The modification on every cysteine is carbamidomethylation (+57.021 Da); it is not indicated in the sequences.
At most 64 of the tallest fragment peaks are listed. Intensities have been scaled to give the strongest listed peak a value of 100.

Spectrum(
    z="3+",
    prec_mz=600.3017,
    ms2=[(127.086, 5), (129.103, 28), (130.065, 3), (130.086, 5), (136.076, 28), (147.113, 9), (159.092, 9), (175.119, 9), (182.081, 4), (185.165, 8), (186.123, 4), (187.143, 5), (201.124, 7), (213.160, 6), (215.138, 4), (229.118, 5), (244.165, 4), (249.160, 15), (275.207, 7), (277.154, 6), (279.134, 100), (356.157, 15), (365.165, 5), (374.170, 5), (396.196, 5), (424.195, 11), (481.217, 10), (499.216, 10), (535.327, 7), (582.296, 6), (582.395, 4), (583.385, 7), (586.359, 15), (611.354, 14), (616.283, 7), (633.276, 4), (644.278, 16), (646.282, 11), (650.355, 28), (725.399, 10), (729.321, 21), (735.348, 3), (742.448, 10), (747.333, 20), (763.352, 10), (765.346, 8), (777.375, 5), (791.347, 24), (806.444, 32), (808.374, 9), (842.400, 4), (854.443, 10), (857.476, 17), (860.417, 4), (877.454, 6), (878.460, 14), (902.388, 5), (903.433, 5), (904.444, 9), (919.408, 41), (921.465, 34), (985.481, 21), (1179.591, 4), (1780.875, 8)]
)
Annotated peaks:
m/z 147.113: y1 +K
m/z 275.207: y2 +K
m/z 535.327: y4 +LM(ox)
m/z 650.355: y5 +D
m/z 806.444: y7 +GV
m/z 921.465: y8 +D
m/z 765.346: b7
m/z 129.103: y1-H2O
m/z 130.086: y1-NH3
m/z 586.359: y5-CH4SO
m/z 742.448: y7-CH4SO
m/z 857.476: y8-CH4SO
m/z 904.444: y8-NH3
m/z 499.216: b5-H2O
m/z 646.282: b6-H2O
m/z 747.333: b7-H2O
m/z 374.170: b7-H2O++
m/z 860.417: b8-H2O
Call: ESGKDFTLDGVDLM(ox)KK (confidence 90%)
Precursor mass error: +0.8 ppm; Backbone bonds with an ion: 7 of 15; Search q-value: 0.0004; Measured neutral mass: 1797.883 Da; Order taken from the database: E1-T7, G10-V11, L13-M14

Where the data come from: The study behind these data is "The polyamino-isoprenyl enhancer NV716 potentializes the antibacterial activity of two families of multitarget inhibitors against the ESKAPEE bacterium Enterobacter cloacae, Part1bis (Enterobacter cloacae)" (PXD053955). Organism(s): Enterobacter cloacae. Conditions of this sample: strain: ATCC 23355; material: cell lysate; extract: streptavidin enrichment of click-labelled proteins. Proteolysis: trypsin. The spectra were recorded on Q Exactive Plus. Fragment peaks have been charge-reduced to 1+ wherever their charge could be determined.